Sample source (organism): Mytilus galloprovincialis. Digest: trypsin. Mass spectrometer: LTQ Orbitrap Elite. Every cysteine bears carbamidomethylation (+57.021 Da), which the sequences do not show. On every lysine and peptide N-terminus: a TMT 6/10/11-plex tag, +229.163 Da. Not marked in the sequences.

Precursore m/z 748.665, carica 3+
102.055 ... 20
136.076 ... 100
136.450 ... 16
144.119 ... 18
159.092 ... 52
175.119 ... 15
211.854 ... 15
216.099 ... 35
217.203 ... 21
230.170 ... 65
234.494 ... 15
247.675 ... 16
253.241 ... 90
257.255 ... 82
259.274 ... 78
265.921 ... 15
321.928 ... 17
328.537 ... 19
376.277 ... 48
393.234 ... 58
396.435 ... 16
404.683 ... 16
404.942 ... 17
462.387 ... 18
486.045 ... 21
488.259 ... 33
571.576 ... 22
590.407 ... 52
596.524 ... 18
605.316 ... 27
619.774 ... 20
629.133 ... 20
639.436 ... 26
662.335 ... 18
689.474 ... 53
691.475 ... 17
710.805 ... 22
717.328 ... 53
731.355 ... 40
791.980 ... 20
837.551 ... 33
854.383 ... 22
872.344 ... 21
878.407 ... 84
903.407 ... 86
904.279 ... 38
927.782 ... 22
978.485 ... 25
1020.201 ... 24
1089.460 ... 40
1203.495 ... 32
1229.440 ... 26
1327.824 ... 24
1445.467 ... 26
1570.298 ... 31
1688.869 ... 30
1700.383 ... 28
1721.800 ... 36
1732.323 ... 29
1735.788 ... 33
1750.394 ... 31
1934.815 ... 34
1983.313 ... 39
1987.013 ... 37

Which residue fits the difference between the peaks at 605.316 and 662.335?
Between the peaks lies a gap of 57.019, matching glycine (G), for which the residue mass is 57.021.

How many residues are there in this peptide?
Peptide length = 17 residues.

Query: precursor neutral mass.
The neutral mass is 2242.973 Da, from (m/z − 1.00728) × 3.

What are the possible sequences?
YPDGSEYNGEWNDQGQR
Conf.: 0.99

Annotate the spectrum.
102.055 [immonium E]; 136.076 [immonium Y]; 159.092 [immonium W]; 175.119 [y(1)]; 230.170 [tag ion]; 393.234 [b(1)]; 488.259 [y(4)]; 605.316 [b(3)]; 662.335 [b(4)]; 717.328 [y(6)]; 731.355 [b(5)-H2O]; 878.407 [b(6)]; 903.407 [y(7)]; 1089.460 [y(9)]

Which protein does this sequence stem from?
MORN repeat-containing protein 4 (MGAL_10B035086, A0A8B6GRF6), residues 7 to 23.

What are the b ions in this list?
b1, b3, b4 and b6.

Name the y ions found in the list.
y1, y4, y6, y7 and y9.